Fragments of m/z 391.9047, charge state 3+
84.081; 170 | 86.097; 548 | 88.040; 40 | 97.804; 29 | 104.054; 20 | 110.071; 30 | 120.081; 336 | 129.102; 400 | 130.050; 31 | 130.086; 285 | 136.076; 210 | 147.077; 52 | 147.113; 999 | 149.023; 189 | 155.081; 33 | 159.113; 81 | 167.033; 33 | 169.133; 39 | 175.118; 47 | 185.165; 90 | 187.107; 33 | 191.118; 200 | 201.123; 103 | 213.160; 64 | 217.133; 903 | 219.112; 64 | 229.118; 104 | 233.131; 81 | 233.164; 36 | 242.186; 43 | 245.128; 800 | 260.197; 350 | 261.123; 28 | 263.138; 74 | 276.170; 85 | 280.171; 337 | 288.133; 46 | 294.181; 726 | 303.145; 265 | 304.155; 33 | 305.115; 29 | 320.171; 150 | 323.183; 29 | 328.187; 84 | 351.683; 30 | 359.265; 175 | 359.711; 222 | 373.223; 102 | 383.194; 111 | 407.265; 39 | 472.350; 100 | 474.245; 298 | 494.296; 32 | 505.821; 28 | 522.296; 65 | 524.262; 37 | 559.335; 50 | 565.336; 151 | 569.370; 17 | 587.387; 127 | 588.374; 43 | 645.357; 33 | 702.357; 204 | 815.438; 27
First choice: YRPGLDLVLK (99%)
Modified residues: none | Precursor mass error: +0.4 ppm | Intensity explained: 44% | Bond coverage: 7 of 9 | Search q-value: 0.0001 | Neutral mass: 1172.692 Da
What each peak is:
84.081; 170 <imm K-NH3> | 86.097; 548 <imm L/I> | 88.040; 40 <imm D> | 97.804; 29 <unknown> | 104.054; 20 <unknown> | 110.071; 30 <unknown> | 120.081; 336 <unknown> | 129.102; 400 <y1-H2O> | 130.050; 31 <unknown> | 130.086; 285 <y1-NH3> | 136.076; 210 <imm Y> | 147.077; 52 <unknown> | 147.113; 999 <y1> | 149.023; 189 <unknown> | 155.081; 33 <unknown> | 159.113; 81 <unknown> | 167.033; 33 <unknown> | 169.133; 39 <unknown> | 175.118; 47 <unknown> | 185.165; 90 <unknown> | 187.107; 33 <unknown> | 191.118; 200 <unknown> | 201.123; 103 <unknown> | 213.160; 64 <unknown> | 217.133; 903 <unknown> | 219.112; 64 <unknown> | 229.118; 104 <unknown> | 233.131; 81 <unknown> | 233.164; 36 <unknown> | 242.186; 43 <y2-H2O> | 245.128; 800 <unknown> | 260.197; 350 <y2> | 261.123; 28 <unknown> | 263.138; 74 <unknown> | 276.170; 85 <unknown> | 280.171; 337 <unknown> | 288.133; 46 <unknown> | 294.181; 726 <unknown> | 303.145; 265 <b2-NH3> | 304.155; 33 <unknown> | 305.115; 29 <unknown> | 320.171; 150 <b2> | 323.183; 29 <unknown> | 328.187; 84 <int DLV> | 351.683; 30 <b6²⁺> | 359.265; 175 <y3> | 359.711; 222 <unknown> | 373.223; 102 <unknown> | 383.194; 111 <int PGLD> | 407.265; 39 <unknown> | 472.350; 100 <y4> | 474.245; 298 <b4> | 494.296; 32 <unknown> | 505.821; 28 <y9²⁺> | 522.296; 65 <unknown> | 524.262; 37 <unknown> | 559.335; 50 <unknown> | 565.336; 151 <unknown> | 569.370; 17 <y5-H2O> | 587.387; 127 <unknown> | 588.374; 43 <unknown> | 645.357; 33 <unknown> | 702.357; 204 <b6> | 815.438; 27 <b7>

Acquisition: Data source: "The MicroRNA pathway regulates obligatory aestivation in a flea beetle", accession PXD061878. The sample was taken from Psylliodes chrysocephalus. Digestion of the proteins employed trypsin. Peptides were fragmented with HCD and the spectra were recorded on Q Exactive.